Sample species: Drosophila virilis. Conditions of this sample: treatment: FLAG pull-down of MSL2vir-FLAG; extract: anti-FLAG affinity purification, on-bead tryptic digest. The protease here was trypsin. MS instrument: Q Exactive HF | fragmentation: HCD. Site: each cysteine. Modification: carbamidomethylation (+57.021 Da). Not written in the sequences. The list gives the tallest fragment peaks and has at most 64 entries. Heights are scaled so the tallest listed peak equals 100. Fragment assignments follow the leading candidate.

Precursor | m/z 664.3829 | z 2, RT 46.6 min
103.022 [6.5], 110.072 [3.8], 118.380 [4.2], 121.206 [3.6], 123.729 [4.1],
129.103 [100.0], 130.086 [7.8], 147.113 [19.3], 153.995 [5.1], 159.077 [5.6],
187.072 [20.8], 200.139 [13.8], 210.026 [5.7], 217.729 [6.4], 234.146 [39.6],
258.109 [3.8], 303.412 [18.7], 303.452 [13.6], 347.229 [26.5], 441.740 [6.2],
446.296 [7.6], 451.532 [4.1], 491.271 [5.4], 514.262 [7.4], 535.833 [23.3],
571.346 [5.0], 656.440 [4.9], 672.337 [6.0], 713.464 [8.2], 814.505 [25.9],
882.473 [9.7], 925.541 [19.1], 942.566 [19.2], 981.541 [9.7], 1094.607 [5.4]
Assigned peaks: 147.11 [y1], 234.15 [y2], 347.23 [y3], 446.30 [y4], 656.44 [y6], 713.46 [y7], 814.51 [y8], 942.57 [y9], 535.83 [y10++], 571.35 [y11++], 187.07 [b2], 258.11 [b3], 514.26 [b5], 672.34 [b7], 882.47 [b9], 441.74 [b9++], 981.54 [b10], 491.27 [b10++], 1094.61 [b11], 129.10 [y1-H2O], 130.09 [y1-NH3], 925.54 [y9-NH3], 159.08 [a2], 200.14 [internal AK]
Assignment: DAAKQTGPIVISK
Match confidence: high, 99%
Mass error: +0.4 ppm
Share of listed intensity explained: 84%
Backbone bonds with an ion: 10 of 12
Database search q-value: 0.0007
Source protein: 40S ribosomal protein S19a (Dvir\GJ15624, B4MAP9)
Location: 144-156
Taxon: Drosophila virilis